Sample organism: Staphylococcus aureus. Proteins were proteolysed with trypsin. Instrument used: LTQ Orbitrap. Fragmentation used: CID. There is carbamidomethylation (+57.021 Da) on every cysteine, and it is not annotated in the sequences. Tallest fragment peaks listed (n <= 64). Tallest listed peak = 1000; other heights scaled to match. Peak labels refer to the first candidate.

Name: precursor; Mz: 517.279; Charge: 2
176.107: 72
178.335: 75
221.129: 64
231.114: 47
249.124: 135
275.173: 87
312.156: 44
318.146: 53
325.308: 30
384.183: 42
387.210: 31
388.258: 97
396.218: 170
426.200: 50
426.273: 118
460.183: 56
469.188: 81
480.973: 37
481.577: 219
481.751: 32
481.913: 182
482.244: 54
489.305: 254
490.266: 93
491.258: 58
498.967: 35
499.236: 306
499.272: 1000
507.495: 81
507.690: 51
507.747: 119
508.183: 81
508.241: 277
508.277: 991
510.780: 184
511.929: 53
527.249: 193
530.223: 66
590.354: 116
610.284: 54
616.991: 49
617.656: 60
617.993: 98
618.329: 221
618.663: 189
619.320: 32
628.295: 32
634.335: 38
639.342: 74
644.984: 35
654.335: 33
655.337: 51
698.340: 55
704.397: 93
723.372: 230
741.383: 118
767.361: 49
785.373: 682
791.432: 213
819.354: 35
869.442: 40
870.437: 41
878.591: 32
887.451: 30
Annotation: 275.173 y2, 388.258 y3, 489.305 y4, 590.354 y5, 704.397 y6, 791.432 y7, 396.218 y7^2, 887.451 b8, 387.210 y7-H2O^2, 312.156 b3-H2O, 426.200 b4-H2O, 527.249 b5-H2O, 628.295 b6-H2O, 741.383 b7-H2O, 869.442 b8-H2O, 508.277 parent-H2O^2
Assignment: ELSNTTIQK, 0.99
Formula: C43H76N12O17
Protein match: TelA-like protein SAV1406 (SAV1406, P60107)
Observed mass: 1032.543 Da